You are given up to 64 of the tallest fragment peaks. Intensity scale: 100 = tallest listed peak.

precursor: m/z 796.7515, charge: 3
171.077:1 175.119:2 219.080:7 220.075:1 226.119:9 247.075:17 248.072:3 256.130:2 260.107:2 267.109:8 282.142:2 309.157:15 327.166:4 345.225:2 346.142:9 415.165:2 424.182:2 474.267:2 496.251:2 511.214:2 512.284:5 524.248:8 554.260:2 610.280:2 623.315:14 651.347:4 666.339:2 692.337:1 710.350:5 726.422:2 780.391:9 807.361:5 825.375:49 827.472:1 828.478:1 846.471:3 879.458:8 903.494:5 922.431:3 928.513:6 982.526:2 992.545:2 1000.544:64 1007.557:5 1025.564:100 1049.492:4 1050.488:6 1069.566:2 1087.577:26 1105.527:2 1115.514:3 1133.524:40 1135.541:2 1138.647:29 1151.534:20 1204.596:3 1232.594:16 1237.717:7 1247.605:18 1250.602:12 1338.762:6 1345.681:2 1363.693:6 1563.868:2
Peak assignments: 512.284: y4 | 726.422: y6 | 928.513: y8 | 1025.564: y9 | 1138.647: y10 | 1237.717: y11 | 1338.762: y12 | 1563.868: y14 | 267.109: b2 | 524.248: b5 | 623.315: b6 | 710.350: b7 | 825.375: b8 | 922.431: b9 | 1050.488: b10 | 1151.534: b11 | 1250.602: b12 | 1363.693: b13 | 1007.557: y9-H2O | 692.337: b7-H2O | 807.361: b8-H2O | 1133.524: b11-H2O | 1232.594: b12-H2O | 1345.681: b13-H2O | 496.251: a5 | 226.119: int. PQ | 309.157: int. PQT-H2O | 327.166: int. PQT | 651.347: int. PTTTLH
Ranked matches:
#1 HESGIVSDPQTVLPTTTLHEVK (prob. 99%)
Error: -0.2 ppm
Bonds covered: 13 of 21
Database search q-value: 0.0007
Organism: Enterobacter cloacae
Precursor neutral mass: 2387.233 Da

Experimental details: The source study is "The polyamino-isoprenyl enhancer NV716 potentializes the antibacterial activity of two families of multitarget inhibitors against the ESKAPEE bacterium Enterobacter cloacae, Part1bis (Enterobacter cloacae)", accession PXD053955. Taxonomy: Enterobacter cloacae. Recorded for this sample: strain: ATCC 23355; material: cell lysate; extract: streptavidin enrichment of click-labelled proteins. Protein digestion was performed with trypsin. Note that the instrument was Q Exactive Plus. Peaks come from MaxQuant's processed lists, in which most multiply charged fragments are given as 1+.